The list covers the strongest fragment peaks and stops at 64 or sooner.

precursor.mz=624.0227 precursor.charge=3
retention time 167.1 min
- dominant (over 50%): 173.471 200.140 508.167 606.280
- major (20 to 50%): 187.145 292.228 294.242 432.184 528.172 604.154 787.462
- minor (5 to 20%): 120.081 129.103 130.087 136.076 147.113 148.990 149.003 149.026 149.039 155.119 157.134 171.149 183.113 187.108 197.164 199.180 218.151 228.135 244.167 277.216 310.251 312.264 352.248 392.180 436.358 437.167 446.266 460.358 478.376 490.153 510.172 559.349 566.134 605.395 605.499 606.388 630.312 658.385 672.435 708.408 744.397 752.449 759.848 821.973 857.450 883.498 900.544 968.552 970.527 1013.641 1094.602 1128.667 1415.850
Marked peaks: 129.103: y(1)-H2O; 130.087: y(1)-NH3; 147.113: y(1); 200.140: a(2); 218.151: y(2); 228.135: b(2); 446.266: y(4); 559.349: y(5); 672.435: y(6); 708.408: y(12)^2; 787.462: y(7); 821.973: y(14)^2; 857.450: b(7); 900.544: y(8); 970.527: b(8); 1013.641: y(9); 1128.667: y(10)
Rank 1: NINITK[Carboxymethyl]DLLDLLVEAK
Confidence in the match: 0.75
Alternative assignments: something else, probability 0.25
Neutral mass: 1869.046 Da

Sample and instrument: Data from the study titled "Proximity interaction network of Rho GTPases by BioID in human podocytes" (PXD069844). The sample derives from Homo sapiens. Conditions of this sample: material: immortalized podocytes, streptavidin pulldown; treatment: BioID bait Cdc42; genotype: wild type. Protease used: trypsin. Tandem mass spectra were obtained on Orbitrap Fusion.